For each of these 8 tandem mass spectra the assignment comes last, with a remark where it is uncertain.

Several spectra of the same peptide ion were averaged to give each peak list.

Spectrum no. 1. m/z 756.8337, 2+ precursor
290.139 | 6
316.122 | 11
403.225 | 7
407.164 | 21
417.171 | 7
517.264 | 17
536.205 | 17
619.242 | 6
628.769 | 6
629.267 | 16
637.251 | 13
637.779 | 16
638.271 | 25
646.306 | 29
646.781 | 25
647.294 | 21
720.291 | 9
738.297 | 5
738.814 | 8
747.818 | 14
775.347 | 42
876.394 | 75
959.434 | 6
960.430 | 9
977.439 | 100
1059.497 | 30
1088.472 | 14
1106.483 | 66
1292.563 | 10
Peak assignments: 290.139: y2 | 403.225: y3 | 517.264: y4 | 646.306: y5 | 775.347: y6 | 876.394: y7 | 977.439: y8 | 1106.483: y9 | 1292.563: y10 | 646.781: y10++ | 407.164: b3 | 536.205: b4 | 637.251: b5 | 738.297: b6 | 959.434: y8-H2O | 1088.472: y9-H2O | 637.779: y10-H2O++ | 638.271: y10-NH3++ | 619.242: b5-H2O | 720.291: b6-H2O | 747.818: precursor-H2O++ | 316.122: WE internal | 417.171: WET internal
Call: GYWETTEENLDR (confident)
Molecular formula: C65H93N17O25
Matched intensity: 86%
Bonds covered: 9 of 11

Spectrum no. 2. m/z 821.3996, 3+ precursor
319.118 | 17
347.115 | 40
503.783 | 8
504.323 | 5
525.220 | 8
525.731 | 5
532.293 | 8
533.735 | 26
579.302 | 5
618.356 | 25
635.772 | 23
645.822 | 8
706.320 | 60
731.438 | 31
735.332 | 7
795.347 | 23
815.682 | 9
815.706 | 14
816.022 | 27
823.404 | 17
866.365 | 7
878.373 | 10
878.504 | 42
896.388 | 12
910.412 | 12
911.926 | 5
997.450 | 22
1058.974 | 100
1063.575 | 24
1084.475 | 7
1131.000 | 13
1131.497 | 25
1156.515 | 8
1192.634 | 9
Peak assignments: 504.323: y4 | 618.356: y5 | 731.438: y6 | 878.504: y7 | 503.783: y8++ | 1063.575: y9 | 532.293: y9++ | 1192.634: y10 | 795.347: b6 | 896.388: b7 | 997.450: b8 | 1084.475: b9 | 635.772: b11++ | 866.365: b15++ | 645.822: y11-NH3++ | 878.373: b7-H2O | 533.735: b9-H2O++ | 815.706: precursor-NH3+++
Call: HPWNLM[Oxidation]TTSADEGQFLNMLIK (likely) / HPW[Oxidation]NLMTTSADEGQFLNMLIK (unlikely)
Localization is not certain.

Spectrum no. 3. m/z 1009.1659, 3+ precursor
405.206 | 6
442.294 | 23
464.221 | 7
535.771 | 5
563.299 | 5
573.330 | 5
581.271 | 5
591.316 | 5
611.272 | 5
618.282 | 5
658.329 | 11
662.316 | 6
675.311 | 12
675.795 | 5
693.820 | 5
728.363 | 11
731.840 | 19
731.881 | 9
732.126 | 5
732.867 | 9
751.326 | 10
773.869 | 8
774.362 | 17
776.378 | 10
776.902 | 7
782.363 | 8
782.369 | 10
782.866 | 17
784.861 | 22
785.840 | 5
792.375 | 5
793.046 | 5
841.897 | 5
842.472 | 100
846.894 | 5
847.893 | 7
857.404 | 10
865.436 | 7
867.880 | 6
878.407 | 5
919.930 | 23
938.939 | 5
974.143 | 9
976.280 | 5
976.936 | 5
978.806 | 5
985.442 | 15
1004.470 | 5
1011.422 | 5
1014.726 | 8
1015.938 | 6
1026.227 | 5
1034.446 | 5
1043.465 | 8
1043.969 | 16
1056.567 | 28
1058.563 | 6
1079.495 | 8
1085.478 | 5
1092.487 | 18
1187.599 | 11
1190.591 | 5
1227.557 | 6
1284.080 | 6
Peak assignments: 442.294: y4 | 573.330: y5 | 842.472: y8 | 1056.567: y10 | 1187.599: y11 | 658.329: y12++ | 731.881: y13++ | 405.206: b3 | 591.316: b5 | 751.326: b6 | 675.311: b13++ | 731.840: b14++ | 782.369: b15++ | 919.930: b17++ | 985.442: b18++ | 1092.487: b20++ | 728.363: y7-NH3 | 865.436: y16-H2O++ | 773.869: b15-NH3++ | 846.894: b16-H2O++ | 976.936: b18-NH3++ | 1034.446: b19-NH3++ | 1284.080: b24-NH3++ | 782.866: b15++ 13C
Call: KEFSVC[Carbamidomethyl]TGPANSAITFQMDVPATMPVVK (probable)
Molecular formula: C133H213N33O41S3
Matched intensity: 57%
Bonds covered: 12 of 27

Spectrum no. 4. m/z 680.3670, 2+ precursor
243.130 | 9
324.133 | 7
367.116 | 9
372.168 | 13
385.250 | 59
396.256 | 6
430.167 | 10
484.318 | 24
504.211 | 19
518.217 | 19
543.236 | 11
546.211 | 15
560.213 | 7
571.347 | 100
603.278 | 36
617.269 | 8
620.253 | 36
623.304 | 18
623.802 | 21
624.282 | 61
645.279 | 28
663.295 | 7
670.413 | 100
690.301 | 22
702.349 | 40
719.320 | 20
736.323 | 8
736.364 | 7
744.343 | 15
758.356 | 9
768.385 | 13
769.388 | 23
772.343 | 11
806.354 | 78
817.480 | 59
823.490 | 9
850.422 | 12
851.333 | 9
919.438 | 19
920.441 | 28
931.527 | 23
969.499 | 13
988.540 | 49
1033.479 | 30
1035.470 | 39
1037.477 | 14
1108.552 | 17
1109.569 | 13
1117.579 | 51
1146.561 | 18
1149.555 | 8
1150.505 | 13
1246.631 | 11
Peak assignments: 385.250: y3 | 484.318: y4 | 571.347: y5 | 670.413: y6 | 817.480: y7 | 931.527: y8 | 988.540: y9 | 1117.579: y10 | 1246.631: y11 | 243.130: b2 | 372.168: b3 | 543.236: b5 | 690.301: b6 | 772.343: b7-NH3
Call: IEEGNFVSVPLR (confident)
Molecular formula: C61H98N16O19
Matched intensity: 42%
Bonds covered: 9 of 11

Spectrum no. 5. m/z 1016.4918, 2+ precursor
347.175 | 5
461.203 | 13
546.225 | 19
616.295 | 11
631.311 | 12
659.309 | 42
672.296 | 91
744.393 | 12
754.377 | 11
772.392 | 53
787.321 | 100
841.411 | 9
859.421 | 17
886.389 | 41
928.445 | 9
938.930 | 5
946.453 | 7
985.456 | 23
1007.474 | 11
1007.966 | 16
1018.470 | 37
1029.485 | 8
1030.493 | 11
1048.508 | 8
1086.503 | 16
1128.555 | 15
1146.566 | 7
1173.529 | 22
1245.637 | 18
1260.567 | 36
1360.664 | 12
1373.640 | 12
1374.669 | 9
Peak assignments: 461.203: y4 | 672.296: y6 | 787.321: y7 | 886.389: y8 | 985.456: y9 | 1086.503: y10 | 1173.529: y11 | 1260.567: y12 | 1373.640: y13 | 546.225: b5 | 659.309: b6 | 772.392: b7 | 859.421: b8 | 946.453: b9 | 1146.566: b11 | 1245.637: b12 | 1360.664: b13 | 754.377: b7-H2O | 841.411: b8-H2O | 928.445: b9-H2O | 1029.485: b10-H2O | 1128.555: b11-H2O | 631.311: a6 | 744.393: a7 | 1007.474: precursor-H2O++ | 1007.966: precursor-NH3++
Call: GVTC[Carbamidomethyl]QLISSTVVDPNN[Deamidated]GNR (likely) / GVTC[Carbamidomethyl]QLISSTVVDPNNGN[Deamidated]R (unlikely)
Localization is not certain.

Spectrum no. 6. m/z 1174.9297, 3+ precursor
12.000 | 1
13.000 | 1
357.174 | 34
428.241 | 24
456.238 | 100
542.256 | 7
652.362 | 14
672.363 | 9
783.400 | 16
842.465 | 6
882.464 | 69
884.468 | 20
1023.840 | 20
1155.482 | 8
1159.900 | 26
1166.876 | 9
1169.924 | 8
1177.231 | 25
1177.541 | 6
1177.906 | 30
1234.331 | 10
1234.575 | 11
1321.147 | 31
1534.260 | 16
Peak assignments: 1321.147: y26++ | 1534.260: y30++ | 357.174: b3 | 456.238: b4 | 652.362: b6 | 783.400: b7 | 882.464: b8 | 428.241: a4
Call: IQDVPVMVPLTSQGDSTSVIQTLPGSSVHESGTR (possible)

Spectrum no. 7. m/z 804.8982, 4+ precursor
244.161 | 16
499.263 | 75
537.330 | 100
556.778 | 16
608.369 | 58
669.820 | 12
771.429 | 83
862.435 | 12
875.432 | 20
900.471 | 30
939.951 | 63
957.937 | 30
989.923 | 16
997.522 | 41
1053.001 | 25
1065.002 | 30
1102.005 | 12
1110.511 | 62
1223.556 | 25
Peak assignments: 244.161: y2 | 537.330: y5 | 608.369: y6 | 771.429: y7 | 900.471: y8 | 997.522: y9 | 499.263: y9++ | 556.778: y10++ | 669.820: y12++ | 862.435: b8 | 875.432: b16++ | 939.951: b17++ | 1053.001: b19++ | 1110.511: b20++ | 1223.556: b22++ | 1102.005: b20-NH3++
Call: KLPAYTGMAQFVSHFAEPEDPEYAPPVPK (probable)
Molecular formula: C150H218N34O43S
Matched intensity: 90%
Bonds covered: 10 of 28

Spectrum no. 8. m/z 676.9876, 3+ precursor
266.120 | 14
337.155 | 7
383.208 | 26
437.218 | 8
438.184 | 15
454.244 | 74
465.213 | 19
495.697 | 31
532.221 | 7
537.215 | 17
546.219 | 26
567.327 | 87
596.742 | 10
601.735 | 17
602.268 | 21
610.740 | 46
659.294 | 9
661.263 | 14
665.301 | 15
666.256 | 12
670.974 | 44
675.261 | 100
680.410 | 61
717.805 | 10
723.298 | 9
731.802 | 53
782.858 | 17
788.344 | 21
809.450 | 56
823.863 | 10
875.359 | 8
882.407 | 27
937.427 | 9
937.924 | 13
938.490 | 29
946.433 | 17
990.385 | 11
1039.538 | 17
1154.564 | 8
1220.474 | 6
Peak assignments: 383.208: y3 | 454.244: y4 | 567.327: y5 | 680.410: y6 | 809.450: y7 | 938.490: y8 | 1039.538: y9 | 1154.564: y10 | 782.858: y14++ | 882.407: y16++ | 946.433: y17++ | 266.120: b2 | 337.155: b3 | 465.213: b4 | 602.268: b5 | 659.294: b6 | 875.359: b8 | 438.184: b8++ | 990.385: b9 | 495.697: b9++ | 546.219: b10++ | 1220.474: b11 | 610.740: b11++ | 675.261: b12++ | 731.802: b13++ | 788.344: b14++ | 823.863: b15++ | 437.218: y4-NH3 | 937.427: y17-H2O++ | 937.924: y17-NH3++ | 537.215: b10-H2O++ | 601.735: b11-H2O++ | 666.256: b12-H2O++ | 670.974: precursor-H2O+++
Call: HQAQHGTDDTEELLAAHR (confident)
Molecular formula: C83H129N29O31
Matched intensity: 93%
Bonds covered: 14 of 17

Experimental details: Sample origin: Zea mays. Ion dissociation was performed by CID.